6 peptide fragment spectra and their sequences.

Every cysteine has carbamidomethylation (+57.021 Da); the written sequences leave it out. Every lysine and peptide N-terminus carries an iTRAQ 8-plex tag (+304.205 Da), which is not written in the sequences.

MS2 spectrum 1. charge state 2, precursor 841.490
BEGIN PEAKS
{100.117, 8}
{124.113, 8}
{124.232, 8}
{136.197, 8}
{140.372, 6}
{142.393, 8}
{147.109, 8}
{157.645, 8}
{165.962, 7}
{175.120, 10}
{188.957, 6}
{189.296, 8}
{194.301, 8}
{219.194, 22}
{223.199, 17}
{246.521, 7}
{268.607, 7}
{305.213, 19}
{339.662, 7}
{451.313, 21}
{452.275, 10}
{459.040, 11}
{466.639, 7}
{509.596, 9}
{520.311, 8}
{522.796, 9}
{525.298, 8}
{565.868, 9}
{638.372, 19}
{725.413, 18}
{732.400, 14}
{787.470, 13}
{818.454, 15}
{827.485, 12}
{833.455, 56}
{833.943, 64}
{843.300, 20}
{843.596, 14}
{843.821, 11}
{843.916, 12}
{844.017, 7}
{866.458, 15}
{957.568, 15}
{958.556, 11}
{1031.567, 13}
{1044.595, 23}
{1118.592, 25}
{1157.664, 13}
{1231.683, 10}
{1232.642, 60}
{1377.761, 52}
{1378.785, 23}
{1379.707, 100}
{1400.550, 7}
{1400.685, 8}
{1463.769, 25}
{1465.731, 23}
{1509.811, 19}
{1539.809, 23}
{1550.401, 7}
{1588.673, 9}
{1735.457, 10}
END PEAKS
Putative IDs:
* GYISPYFVK (0.90)
Fragment ions:
BEGIN PEAKS
{100.117, 8} n/a
{124.113, 8} n/a
{124.232, 8} n/a
{136.197, 8} n/a
{140.372, 6} n/a
{142.393, 8} n/a
{147.109, 8} n/a
{157.645, 8} n/a
{165.962, 7} n/a
{175.120, 10} n/a
{188.957, 6} n/a
{189.296, 8} n/a
{194.301, 8} n/a
{219.194, 22} n/a
{223.199, 17} n/a
{246.521, 7} n/a
{268.607, 7} n/a
{305.213, 19} cleaved tag
{339.662, 7} n/a
{451.313, 21} y(1)
{452.275, 10} n/a
{459.040, 11} n/a
{466.639, 7} n/a
{509.596, 9} n/a
{520.311, 8} n/a
{522.796, 9} y(6)++
{525.298, 8} b(2)
{565.868, 9} n/a
{638.372, 19} b(3)
{725.413, 18} b(4)
{732.400, 14} n/a
{787.470, 13} n/a
{818.454, 15} n/a
{827.485, 12} n/a
{833.455, 56} n/a
{833.943, 64} n/a
{843.300, 20} n/a
{843.596, 14} n/a
{843.821, 11} n/a
{843.916, 12} n/a
{844.017, 7} n/a
{866.458, 15} n/a
{957.568, 15} y(5)
{958.556, 11} n/a
{1031.567, 13} n/a
{1044.595, 23} y(6)
{1118.592, 25} n/a
{1157.664, 13} y(7)
{1231.683, 10} b(8)
{1232.642, 60} n/a
{1377.761, 52} n/a
{1378.785, 23} n/a
{1379.707, 100} n/a
{1400.550, 7} n/a
{1400.685, 8} n/a
{1463.769, 25} n/a
{1465.731, 23} n/a
{1509.811, 19} n/a
{1539.809, 23} n/a
{1550.401, 7} n/a
{1588.673, 9} n/a
{1735.457, 10} n/a
END PEAKS

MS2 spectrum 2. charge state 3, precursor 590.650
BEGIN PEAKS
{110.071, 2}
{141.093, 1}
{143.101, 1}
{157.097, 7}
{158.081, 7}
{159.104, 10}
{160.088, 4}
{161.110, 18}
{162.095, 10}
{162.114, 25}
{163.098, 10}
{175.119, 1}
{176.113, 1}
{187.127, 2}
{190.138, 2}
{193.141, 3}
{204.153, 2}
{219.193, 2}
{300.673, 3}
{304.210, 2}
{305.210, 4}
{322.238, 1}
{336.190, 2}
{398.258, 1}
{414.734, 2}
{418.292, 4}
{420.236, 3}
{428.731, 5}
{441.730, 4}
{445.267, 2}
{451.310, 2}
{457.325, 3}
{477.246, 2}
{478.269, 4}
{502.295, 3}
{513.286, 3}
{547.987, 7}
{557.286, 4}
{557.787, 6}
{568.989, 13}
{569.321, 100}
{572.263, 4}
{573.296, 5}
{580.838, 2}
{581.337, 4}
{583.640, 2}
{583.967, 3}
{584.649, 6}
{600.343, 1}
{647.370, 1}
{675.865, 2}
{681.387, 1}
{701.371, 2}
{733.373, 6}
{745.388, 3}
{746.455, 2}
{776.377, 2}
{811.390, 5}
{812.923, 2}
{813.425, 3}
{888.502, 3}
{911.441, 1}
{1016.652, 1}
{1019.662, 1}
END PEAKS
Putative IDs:
* DQVVAAHM(ox)M(ox)K (0.90)
Fragment ions:
BEGIN PEAKS
{110.071, 2} immonium H
{141.093, 1} n/a
{143.101, 1} n/a
{157.097, 7} n/a
{158.081, 7} n/a
{159.104, 10} n/a
{160.088, 4} n/a
{161.110, 18} n/a
{162.095, 10} n/a
{162.114, 25} n/a
{163.098, 10} n/a
{175.119, 1} n/a
{176.113, 1} n/a
{187.127, 2} n/a
{190.138, 2} n/a
{193.141, 3} n/a
{204.153, 2} n/a
{219.193, 2} n/a
{300.673, 3} n/a
{304.210, 2} n/a
{305.210, 4} cleaved tag
{322.238, 1} n/a
{336.190, 2} n/a
{398.258, 1} n/a
{414.734, 2} n/a
{418.292, 4} n/a
{420.236, 3} b(1)
{428.731, 5} n/a
{441.730, 4} y(4)++
{445.267, 2} n/a
{451.310, 2} y(1)
{457.325, 3} n/a
{477.246, 2} y(5)++
{478.269, 4} n/a
{502.295, 3} n/a
{513.286, 3} b(7)++
{547.987, 7} n/a
{557.286, 4} n/a
{557.787, 6} n/a
{568.989, 13} n/a
{569.321, 100} prec-CH4SO+++
{572.263, 4} n/a
{573.296, 5} n/a
{580.838, 2} n/a
{581.337, 4} y(2)-NH3
{583.640, 2} n/a
{583.967, 3} n/a
{584.649, 6} prec-H2O+++
{600.343, 1} n/a
{647.370, 1} b(3)
{675.865, 2} y(9)++
{681.387, 1} y(3)-CH4SO
{701.371, 2} n/a
{733.373, 6} n/a
{745.388, 3} y(3)
{746.455, 2} n/a
{776.377, 2} n/a
{811.390, 5} n/a
{812.923, 2} n/a
{813.425, 3} n/a
{888.502, 3} b(6)
{911.441, 1} n/a
{1016.652, 1} n/a
{1019.662, 1} n/a
END PEAKS

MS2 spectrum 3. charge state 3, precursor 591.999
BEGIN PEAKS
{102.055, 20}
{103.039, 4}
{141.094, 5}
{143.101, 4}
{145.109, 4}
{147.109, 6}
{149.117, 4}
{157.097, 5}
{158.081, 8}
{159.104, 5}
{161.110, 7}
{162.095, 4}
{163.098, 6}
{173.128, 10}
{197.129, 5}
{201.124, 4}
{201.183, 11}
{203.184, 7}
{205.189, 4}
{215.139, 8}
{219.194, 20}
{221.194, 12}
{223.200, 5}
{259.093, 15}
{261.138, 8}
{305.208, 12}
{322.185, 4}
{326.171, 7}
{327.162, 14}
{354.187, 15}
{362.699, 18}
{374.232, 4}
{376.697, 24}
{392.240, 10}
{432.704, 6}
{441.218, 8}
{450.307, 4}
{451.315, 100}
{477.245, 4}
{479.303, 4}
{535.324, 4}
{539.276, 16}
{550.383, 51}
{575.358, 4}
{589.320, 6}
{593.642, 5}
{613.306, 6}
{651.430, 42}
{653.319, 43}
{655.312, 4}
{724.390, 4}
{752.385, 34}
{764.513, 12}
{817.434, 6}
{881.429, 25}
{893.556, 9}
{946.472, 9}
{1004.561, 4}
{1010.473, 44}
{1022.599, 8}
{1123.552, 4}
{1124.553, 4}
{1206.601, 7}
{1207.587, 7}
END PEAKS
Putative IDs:
* SM(ox)NVEELTVK (0.99)
Fragment ions:
BEGIN PEAKS
{102.055, 20} immonium E
{103.039, 4} n/a
{141.094, 5} n/a
{143.101, 4} n/a
{145.109, 4} n/a
{147.109, 6} n/a
{149.117, 4} n/a
{157.097, 5} n/a
{158.081, 8} n/a
{159.104, 5} n/a
{161.110, 7} n/a
{162.095, 4} n/a
{163.098, 6} n/a
{173.128, 10} internal-TV-CO
{197.129, 5} internal-LT-H2O
{201.124, 4} internal-TV
{201.183, 11} n/a
{203.184, 7} n/a
{205.189, 4} n/a
{215.139, 8} internal-LT
{219.194, 20} n/a
{221.194, 12} n/a
{223.200, 5} n/a
{259.093, 15} internal-EE
{261.138, 8} n/a
{305.208, 12} cleaved tag
{322.185, 4} n/a
{326.171, 7} n/a
{327.162, 14} n/a
{354.187, 15} n/a
{362.699, 18} n/a
{374.232, 4} n/a
{376.697, 24} n/a
{392.240, 10} b(1)
{432.704, 6} n/a
{441.218, 8} n/a
{450.307, 4} n/a
{451.315, 100} y(1)
{477.245, 4} n/a
{479.303, 4} n/a
{535.324, 4} n/a
{539.276, 16} b(2)
{550.383, 51} y(2)
{575.358, 4} n/a
{589.320, 6} b(3)-CH4SO
{593.642, 5} n/a
{613.306, 6} n/a
{651.430, 42} y(3)
{653.319, 43} b(3)
{655.312, 4} n/a
{724.390, 4} a(4)
{752.385, 34} b(4)
{764.513, 12} y(4)
{817.434, 6} b(5)-CH4SO
{881.429, 25} b(5)
{893.556, 9} y(5)
{946.472, 9} b(6)-CH4SO
{1004.561, 4} n/a
{1010.473, 44} b(6)
{1022.599, 8} y(6)
{1123.552, 4} b(7)
{1124.553, 4} b(7) iso1
{1206.601, 7} b(8)-H2O
{1207.587, 7} n/a
END PEAKS

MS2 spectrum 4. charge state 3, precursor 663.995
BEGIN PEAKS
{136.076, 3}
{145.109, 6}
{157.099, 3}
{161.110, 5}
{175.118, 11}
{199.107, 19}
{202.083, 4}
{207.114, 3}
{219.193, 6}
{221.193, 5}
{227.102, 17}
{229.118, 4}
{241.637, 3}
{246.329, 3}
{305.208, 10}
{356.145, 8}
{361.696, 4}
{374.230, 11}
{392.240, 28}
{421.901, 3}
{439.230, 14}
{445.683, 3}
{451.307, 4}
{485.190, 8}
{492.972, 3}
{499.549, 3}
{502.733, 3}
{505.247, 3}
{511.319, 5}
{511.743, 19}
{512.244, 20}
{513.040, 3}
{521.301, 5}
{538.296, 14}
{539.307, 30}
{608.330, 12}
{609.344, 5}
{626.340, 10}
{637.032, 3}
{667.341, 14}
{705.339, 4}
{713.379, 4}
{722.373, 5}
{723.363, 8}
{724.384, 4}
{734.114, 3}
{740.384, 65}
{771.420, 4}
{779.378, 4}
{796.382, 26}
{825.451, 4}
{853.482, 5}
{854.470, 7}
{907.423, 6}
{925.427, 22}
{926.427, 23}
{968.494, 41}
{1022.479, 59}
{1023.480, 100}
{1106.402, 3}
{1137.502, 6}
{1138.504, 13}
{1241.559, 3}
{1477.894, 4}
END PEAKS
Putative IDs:
* SFSNLDPEEEVTYR (0.99)
Fragment ions:
BEGIN PEAKS
{136.076, 3} immonium Y
{145.109, 6} n/a
{157.099, 3} n/a
{161.110, 5} n/a
{175.118, 11} y(1)
{199.107, 19} internal-PE-CO
{202.083, 4} internal-SN
{207.114, 3} n/a
{219.193, 6} n/a
{221.193, 5} n/a
{227.102, 17} internal-PE
{229.118, 4} internal-LD
{241.637, 3} n/a
{246.329, 3} n/a
{305.208, 10} n/a
{356.145, 8} internal-PEE
{361.696, 4} n/a
{374.230, 11} n/a
{392.240, 28} b(1)
{421.901, 3} n/a
{439.230, 14} y(3)
{445.683, 3} n/a
{451.307, 4} n/a
{485.190, 8} internal-PEEE
{492.972, 3} n/a
{499.549, 3} n/a
{502.733, 3} y(8)-H2O++
{505.247, 3} n/a
{511.319, 5} a(2)
{511.743, 19} y(8)++
{512.244, 20} y(8)++ iso1
{513.040, 3} n/a
{521.301, 5} b(2)-H2O
{538.296, 14} y(4)
{539.307, 30} b(2)
{608.330, 12} b(3)-H2O
{609.344, 5} n/a
{626.340, 10} b(3)
{637.032, 3} n/a
{667.341, 14} y(5)
{705.339, 4} n/a
{713.379, 4} n/a
{722.373, 5} b(4)-H2O
{723.363, 8} b(4)-NH3
{724.384, 4} n/a
{734.114, 3} n/a
{740.384, 65} b(4)
{771.420, 4} n/a
{779.378, 4} n/a
{796.382, 26} y(6)
{825.451, 4} n/a
{853.482, 5} b(5)
{854.470, 7} n/a
{907.423, 6} y(7)-H2O
{925.427, 22} y(7)
{926.427, 23} y(7) iso1
{968.494, 41} b(6)
{1022.479, 59} y(8)
{1023.480, 100} n/a
{1106.402, 3} n/a
{1137.502, 6} y(9)
{1138.504, 13} n/a
{1241.559, 3} n/a
{1477.894, 4} n/a
END PEAKS

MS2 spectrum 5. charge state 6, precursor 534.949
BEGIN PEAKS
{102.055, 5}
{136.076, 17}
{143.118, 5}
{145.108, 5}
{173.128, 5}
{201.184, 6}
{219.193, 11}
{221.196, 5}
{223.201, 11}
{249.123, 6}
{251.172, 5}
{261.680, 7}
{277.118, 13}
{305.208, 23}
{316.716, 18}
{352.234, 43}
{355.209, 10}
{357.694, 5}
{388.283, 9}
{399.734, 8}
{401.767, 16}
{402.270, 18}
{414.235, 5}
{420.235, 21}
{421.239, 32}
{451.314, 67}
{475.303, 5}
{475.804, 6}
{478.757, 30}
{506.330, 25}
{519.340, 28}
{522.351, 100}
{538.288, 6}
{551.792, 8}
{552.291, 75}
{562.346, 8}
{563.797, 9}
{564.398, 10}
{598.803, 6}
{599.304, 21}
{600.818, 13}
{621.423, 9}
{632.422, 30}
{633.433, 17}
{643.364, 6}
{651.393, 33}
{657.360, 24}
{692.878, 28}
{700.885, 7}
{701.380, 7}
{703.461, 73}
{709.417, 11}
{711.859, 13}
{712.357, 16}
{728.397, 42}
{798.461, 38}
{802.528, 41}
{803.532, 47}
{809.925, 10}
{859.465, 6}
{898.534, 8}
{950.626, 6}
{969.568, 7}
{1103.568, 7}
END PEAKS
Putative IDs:
* NTGHLEFPLAAYVM(ox)AGSADNGFVAK (0.99)
Fragment ions:
BEGIN PEAKS
{102.055, 5} immonium E
{136.076, 17} immonium Y
{143.118, 5} n/a
{145.108, 5} n/a
{173.128, 5} n/a
{201.184, 6} n/a
{219.193, 11} n/a
{221.196, 5} n/a
{223.201, 11} n/a
{249.123, 6} n/a
{251.172, 5} n/a
{261.680, 7} y(2)++
{277.118, 13} n/a
{305.208, 23} n/a
{316.716, 18} n/a
{352.234, 43} n/a
{355.209, 10} n/a
{357.694, 5} b(4)++
{388.283, 9} n/a
{399.734, 8} n/a
{401.767, 16} n/a
{402.270, 18} n/a
{414.235, 5} b(5)++
{420.235, 21} n/a
{421.239, 32} n/a
{451.314, 67} y(1)
{475.303, 5} n/a
{475.804, 6} n/a
{478.757, 30} b(6)++
{506.330, 25} n/a
{519.340, 28} n/a
{522.351, 100} y(2)
{538.288, 6} n/a
{551.792, 8} n/a
{552.291, 75} b(7)++
{562.346, 8} n/a
{563.797, 9} n/a
{564.398, 10} n/a
{598.803, 6} n/a
{599.304, 21} n/a
{600.818, 13} b(8)++
{621.423, 9} y(3)
{632.422, 30} n/a
{633.433, 17} n/a
{643.364, 6} n/a
{651.393, 33} n/a
{657.360, 24} b(9)++
{692.878, 28} b(10)++
{700.885, 7} n/a
{701.380, 7} n/a
{703.461, 73} n/a
{709.417, 11} n/a
{711.859, 13} n/a
{712.357, 16} n/a
{728.397, 42} b(11)++
{798.461, 38} n/a
{802.528, 41} n/a
{803.532, 47} n/a
{809.925, 10} b(12)++
{859.465, 6} b(13)++
{898.534, 8} n/a
{950.626, 6} n/a
{969.568, 7} n/a
{1103.568, 7} b(7)
END PEAKS

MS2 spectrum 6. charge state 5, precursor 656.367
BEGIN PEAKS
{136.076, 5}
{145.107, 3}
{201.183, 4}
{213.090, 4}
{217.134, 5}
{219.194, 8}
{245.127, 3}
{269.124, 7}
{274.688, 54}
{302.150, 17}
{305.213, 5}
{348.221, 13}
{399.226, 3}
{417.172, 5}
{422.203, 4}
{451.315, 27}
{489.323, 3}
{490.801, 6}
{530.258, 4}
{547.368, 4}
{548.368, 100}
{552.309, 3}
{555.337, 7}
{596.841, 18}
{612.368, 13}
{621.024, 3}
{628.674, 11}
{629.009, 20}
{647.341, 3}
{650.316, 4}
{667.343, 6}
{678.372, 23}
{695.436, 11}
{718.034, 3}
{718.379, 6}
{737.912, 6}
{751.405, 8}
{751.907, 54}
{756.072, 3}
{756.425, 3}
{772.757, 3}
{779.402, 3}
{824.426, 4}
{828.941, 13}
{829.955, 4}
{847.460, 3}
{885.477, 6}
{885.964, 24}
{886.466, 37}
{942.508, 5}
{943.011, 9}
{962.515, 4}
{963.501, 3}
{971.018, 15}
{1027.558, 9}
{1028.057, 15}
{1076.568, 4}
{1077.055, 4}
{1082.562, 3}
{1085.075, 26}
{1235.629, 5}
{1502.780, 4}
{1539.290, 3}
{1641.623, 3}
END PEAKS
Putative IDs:
* KNEPDYFPGNLGIDPFGLFPK (0.99)
Fragment ions:
BEGIN PEAKS
{136.076, 5} immonium Y
{145.107, 3} n/a
{201.183, 4} n/a
{213.090, 4} n/a
{217.134, 5} internal-FP-CO
{219.194, 8} n/a
{245.127, 3} internal-FP
{269.124, 7} internal-PGN
{274.688, 54} y(2)++
{302.150, 17} internal-FPG
{305.213, 5} cleaved tag
{348.221, 13} y(3)++
{399.226, 3} n/a
{417.172, 5} internal-DPFG
{422.203, 4} n/a
{451.315, 27} y(1)
{489.323, 3} n/a
{490.801, 6} b(3)++
{530.258, 4} n/a
{547.368, 4} n/a
{548.368, 100} y(2)
{552.309, 3} internal-PGNLGI
{555.337, 7} y(7)++
{596.841, 18} b(5)++
{612.368, 13} n/a
{621.024, 3} n/a
{628.674, 11} n/a
{629.009, 20} n/a
{647.341, 3} n/a
{650.316, 4} n/a
{667.343, 6} n/a
{678.372, 23} b(6)++
{695.436, 11} y(3)
{718.034, 3} n/a
{718.379, 6} n/a
{737.912, 6} n/a
{751.405, 8} n/a
{751.907, 54} b(7)++
{756.072, 3} n/a
{756.425, 3} n/a
{772.757, 3} n/a
{779.402, 3} n/a
{824.426, 4} n/a
{828.941, 13} b(9)++
{829.955, 4} n/a
{847.460, 3} n/a
{885.477, 6} n/a
{885.964, 24} b(10)++
{886.466, 37} b(10)++ iso1
{942.508, 5} b(11)++
{943.011, 9} b(11)++ iso1
{962.515, 4} n/a
{963.501, 3} n/a
{971.018, 15} b(12)++
{1027.558, 9} b(13)++
{1028.057, 15} b(13)++ iso1
{1076.568, 4} b(14)-NH3++
{1077.055, 4} n/a
{1082.562, 3} n/a
{1085.075, 26} b(14)++
{1235.629, 5} b(17)++
{1502.780, 4} n/a
{1539.290, 3} n/a
{1641.623, 3} n/a
END PEAKS

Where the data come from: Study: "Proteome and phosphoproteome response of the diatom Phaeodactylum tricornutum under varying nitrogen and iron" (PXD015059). The sample was obtained from Phaeodactylum tricornutum. Proteins were subjected to digestion with trypsin. Measurements were performed with LTQ Orbitrap Velos as the instrument.